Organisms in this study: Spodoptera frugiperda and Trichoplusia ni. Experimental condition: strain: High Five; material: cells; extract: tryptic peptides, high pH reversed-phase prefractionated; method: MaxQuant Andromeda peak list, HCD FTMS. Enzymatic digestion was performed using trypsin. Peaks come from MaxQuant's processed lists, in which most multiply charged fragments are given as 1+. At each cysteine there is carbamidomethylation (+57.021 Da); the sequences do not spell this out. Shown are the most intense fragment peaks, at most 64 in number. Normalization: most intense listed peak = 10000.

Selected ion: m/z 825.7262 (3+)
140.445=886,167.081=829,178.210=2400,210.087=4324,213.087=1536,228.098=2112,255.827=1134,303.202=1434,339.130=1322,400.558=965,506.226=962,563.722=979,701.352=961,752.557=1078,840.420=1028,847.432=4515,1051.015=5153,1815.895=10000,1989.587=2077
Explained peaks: 303.202 (y3 +GVK) | 847.432 (y8) | 1815.895 (y17) | 1051.015 (y20++ +PST) | 228.098 (b3-H2O) | 213.087 (PD internal)
Peptide: GSTEPSTPDVANTNKEPNFADGVK
Assignment confidence: about even, 60%
Competing matches: other - about even, 40%
Measured neutral mass: 2474.157 Da